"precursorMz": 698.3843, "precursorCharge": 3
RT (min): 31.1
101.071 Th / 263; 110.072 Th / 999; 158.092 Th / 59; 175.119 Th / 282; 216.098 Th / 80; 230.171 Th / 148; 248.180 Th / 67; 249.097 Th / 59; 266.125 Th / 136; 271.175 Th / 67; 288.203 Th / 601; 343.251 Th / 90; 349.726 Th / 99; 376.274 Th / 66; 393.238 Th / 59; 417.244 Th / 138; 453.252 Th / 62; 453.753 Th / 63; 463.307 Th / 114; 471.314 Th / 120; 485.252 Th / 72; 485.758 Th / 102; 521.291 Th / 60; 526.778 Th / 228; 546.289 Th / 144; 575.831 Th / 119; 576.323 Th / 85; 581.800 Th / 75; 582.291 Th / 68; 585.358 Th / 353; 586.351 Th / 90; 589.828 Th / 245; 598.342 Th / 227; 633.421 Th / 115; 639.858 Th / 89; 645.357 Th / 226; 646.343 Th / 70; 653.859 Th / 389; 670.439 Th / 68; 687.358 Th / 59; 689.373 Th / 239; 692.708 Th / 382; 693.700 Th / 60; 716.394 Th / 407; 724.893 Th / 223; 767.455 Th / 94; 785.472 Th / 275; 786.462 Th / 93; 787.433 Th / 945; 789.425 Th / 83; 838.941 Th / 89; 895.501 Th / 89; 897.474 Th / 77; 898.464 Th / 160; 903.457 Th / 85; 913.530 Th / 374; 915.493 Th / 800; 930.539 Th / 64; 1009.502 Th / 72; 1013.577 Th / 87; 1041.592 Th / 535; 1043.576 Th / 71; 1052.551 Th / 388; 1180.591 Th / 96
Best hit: [TMT6plex]-LQNLSQQHQAAVEELR (prob. 0.99)
Modifications: a TMT 6/10/11-plex tag on the N-terminus
Chemical formula: C86[13C]4H150N27[15N]O29
Mass error: +3.9 ppm
From protein: Golgin subfamily A member 4 (Golga4, Q5U4E6)
Protein positions: 677-692
Species: Rattus norvegicus
Precursor neutral mass: 2092.131 Da
Explained peaks: imm H (110.072); y7 (787.433); y8 (915.493); y2 (288.203); b7 (1041.592); y6 (716.394); b9++ (653.859); y9 (1052.551); precursor-NH3+++ (692.708); b6 (913.530); b3 (585.358); y1 (175.119); b5 (785.472); imm Q (101.071); b8++ (589.828); b10++ (689.373); y9++ (526.778); y5 (645.357); b11++ (724.893); y8-NH3 (898.464); cleaved tag (230.171); y4 (546.289); y3 (417.244); internal QH (266.125); b2 (471.314); b5-H2O (767.455); b1 (343.251); b13++ (838.941); internal SQ (216.098); y8-H2O (897.474); y10-H2O++ (581.800); y10-NH3++ (582.291); y2-NH3 (271.175); y1-NH3 (158.092)

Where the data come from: Sample origin: Rattus norvegicus. The study asks how gonadotropin-releasing hormone (GnRH) stimulation changes protein abundance and protein phosphorylation in the rat adenohypophysis, in relation to FSH synthesis and secretion. Male rats received a GnRH analog (gonadorelin) or served as negative controls, three pooled replicates per group. Samples were TMT-labelled, combined, fractionated by high-pH HPLC and analysed for the proteome and an IMAC-enriched phosphoproteome. Experimental condition: material: adenohypophysis; multiplexed conditions: negative control and GnRH (gonadorelin) treated. The protease used was trypsin. Setup: Q Exactive HF, HCD.